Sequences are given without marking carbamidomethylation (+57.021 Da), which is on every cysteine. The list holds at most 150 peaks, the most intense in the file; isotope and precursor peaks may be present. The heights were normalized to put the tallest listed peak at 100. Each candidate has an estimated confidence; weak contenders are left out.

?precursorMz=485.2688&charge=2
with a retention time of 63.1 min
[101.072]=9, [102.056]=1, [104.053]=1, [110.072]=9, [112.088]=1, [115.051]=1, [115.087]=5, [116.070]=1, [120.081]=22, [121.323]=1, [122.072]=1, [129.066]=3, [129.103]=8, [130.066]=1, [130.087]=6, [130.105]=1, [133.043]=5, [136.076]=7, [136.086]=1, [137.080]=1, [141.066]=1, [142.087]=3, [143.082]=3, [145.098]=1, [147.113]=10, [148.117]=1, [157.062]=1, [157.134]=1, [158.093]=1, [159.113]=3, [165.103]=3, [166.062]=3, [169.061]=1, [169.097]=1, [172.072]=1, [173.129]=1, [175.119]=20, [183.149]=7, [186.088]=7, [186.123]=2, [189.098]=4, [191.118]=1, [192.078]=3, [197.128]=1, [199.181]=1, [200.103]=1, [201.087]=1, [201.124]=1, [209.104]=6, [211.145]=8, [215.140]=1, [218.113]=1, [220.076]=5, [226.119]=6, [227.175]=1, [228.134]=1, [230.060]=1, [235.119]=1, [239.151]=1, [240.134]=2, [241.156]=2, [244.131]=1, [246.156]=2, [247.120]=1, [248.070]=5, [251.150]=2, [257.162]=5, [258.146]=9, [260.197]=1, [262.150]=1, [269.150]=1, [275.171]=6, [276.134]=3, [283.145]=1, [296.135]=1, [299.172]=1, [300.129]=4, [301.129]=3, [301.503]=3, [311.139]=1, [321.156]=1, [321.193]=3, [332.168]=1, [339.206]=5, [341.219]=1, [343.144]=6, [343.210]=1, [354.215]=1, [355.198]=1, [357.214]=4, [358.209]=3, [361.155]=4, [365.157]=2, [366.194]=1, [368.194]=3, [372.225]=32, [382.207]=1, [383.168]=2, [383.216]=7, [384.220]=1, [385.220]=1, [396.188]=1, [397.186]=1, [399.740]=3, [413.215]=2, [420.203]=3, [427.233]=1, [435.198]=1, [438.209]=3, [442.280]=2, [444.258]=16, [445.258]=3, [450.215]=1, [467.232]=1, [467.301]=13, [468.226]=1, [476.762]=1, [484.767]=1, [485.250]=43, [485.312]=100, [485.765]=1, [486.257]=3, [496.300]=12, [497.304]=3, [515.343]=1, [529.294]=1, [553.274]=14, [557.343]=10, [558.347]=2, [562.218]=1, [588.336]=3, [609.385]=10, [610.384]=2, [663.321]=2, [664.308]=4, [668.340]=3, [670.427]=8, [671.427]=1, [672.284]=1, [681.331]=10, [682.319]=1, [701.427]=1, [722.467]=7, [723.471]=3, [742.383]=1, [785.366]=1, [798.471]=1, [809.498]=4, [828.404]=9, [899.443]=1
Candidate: CSLLLHAR
Estimated probability: 99%
Modified residues: only the fixed ones; Formula: C41H72N14O11S; Calculated monoisotopic mass: 968.5226 Da; Error: +0.5 ppm; Share of listed intensity explained: 16%; Observed mass: 968.523 Da; Residues whose order the peaks leave open: none
What each peak is:
110.072,H immonium
112.088,R-NH3 immonium
133.043,a1
158.093,y1-NH3
175.119,y1
220.076,a2
230.060,b2-H2O
246.156,y2
248.070,b2
343.144,b3-H2O
361.155,b3
383.216,y3
384.220,y3 13C
496.300,y4
497.304,y4 13C
609.385,y5
610.384,y5 13C
722.467,y6
723.471,y6 13C
809.498,y7

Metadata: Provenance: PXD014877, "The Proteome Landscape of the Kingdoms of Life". Sample details: organism: Gallus gallus; fraction: high-pH fraction 7. Enzymatic digestion was performed using trypsin. Mass spectrometer: Q Exactive. Fragmentation method: HCD.